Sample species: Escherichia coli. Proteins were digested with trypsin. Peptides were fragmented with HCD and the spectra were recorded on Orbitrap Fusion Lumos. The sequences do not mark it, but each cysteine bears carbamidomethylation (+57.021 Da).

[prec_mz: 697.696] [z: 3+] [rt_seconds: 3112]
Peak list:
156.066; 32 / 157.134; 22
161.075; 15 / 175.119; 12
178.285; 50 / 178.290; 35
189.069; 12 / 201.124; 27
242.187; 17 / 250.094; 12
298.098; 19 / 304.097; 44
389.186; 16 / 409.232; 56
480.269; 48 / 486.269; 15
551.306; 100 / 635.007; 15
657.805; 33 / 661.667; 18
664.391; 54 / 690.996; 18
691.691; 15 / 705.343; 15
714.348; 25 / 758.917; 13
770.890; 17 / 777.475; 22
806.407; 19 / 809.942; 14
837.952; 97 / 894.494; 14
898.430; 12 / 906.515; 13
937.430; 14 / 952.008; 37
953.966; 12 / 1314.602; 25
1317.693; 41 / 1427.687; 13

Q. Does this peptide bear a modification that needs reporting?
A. Nope.

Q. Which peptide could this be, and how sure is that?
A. GMDIGTAKPNAEELLAAPHR 99%

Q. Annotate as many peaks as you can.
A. 161.075 a2, 175.119 y1, 189.069 b2, 304.097 b3, 409.232 y3, 480.269 y4, 551.306 y5, 635.007 y18+++, 657.805 b13++, 664.391 y6, 691.691 precursor-H2O+++, 705.343 b14-H2O++, 714.348 b14++, 758.917 y14++, 770.890 b15++, 777.475 y7, 806.407 b16++, 837.952 y16++, 894.494 y17++, 906.515 y8, 952.008 y18++, 1314.602 b13, 1317.693 y12, 1427.687 b14